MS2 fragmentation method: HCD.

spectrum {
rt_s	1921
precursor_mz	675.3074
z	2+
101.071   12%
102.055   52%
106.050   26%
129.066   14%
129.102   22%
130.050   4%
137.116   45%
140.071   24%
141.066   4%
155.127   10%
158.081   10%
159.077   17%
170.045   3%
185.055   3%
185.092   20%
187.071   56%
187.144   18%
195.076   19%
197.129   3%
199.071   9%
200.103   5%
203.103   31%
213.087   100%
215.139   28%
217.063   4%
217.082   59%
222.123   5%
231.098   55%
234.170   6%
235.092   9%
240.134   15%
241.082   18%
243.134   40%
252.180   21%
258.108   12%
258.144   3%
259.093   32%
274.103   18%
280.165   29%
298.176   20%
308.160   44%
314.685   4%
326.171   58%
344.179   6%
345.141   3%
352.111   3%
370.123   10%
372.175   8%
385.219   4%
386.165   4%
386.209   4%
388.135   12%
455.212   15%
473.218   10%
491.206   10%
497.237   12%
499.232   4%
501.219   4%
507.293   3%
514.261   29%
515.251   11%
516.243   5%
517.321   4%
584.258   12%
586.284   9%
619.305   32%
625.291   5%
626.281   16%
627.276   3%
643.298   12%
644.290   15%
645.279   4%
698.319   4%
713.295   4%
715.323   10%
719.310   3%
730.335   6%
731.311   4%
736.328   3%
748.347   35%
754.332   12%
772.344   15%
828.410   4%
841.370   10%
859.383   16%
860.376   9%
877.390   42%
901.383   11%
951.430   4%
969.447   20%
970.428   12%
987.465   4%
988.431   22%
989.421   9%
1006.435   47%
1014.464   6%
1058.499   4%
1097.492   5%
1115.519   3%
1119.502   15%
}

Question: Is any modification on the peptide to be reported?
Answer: Yes, the peptide bears deamidation on Q5.

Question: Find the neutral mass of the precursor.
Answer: Neutral mass: 1348.600 Da; formula: (m/z − 1.00728) × 2.

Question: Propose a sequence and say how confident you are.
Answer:
  ETIEQ(deam)EKQAGES (99%)

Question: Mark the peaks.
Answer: y_1 (106.05), y_2 (235.09), y_5 (491.21), y_6 (619.31), y_7 (748.35), y_8 (877.39), y_9 (1006.44), y_10 (1119.50), b_2 (231.10), b_3 (344.18), b_4 (473.22), b_6 (731.31), b_8 (987.47), b_9 (1058.50), b_10 (1115.52), y_2-H2O (217.08), y_3-H2O (274.10), y_4-H2O (345.14), y_7-H2O (730.34), y_8-H2O (859.38), y_8-NH3 (860.38), y_9-H2O (988.43), y_9-NH3 (989.42), b_2-H2O (213.09), b_3-H2O (326.17), b_4-H2O (455.21), b_5-H2O (584.26), b_6-H2O (713.30), b_8-H2O (969.45), b_8-NH3 (970.43), a_1 (102.06), a_2 (203.10), AG internal (129.07), GE-CO internal (159.08), GE internal (187.07), TI-CO internal (187.14), TI-H2O internal (197.13), QA internal (200.10), TI internal (215.14), EK-H2O internal (240.13), EQ(deam)-H2O internal (241.08), IE internal (243.13), AGE internal (258.11), EK internal (258.14), EQ(deam) internal (259.09), EQ(deam)E-H2O internal (370.12), IEQ(deam) internal (372.18), KQAG internal (385.22), QAGE internal (386.17), EQ(deam)E internal (388.14), IEQ(deam)E internal (501.22), imm Q (101.07)

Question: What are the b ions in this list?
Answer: b2, b3, b4, b6, b8, b9 and b10.

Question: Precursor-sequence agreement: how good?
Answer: Calculation gives m/z 675.3070, hence an error of +0.6 ppm.

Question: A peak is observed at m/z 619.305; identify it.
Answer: Ion: y_6. m/z: 619.305. Corresponds to the last 6 residues (KQAGES), charge 1+.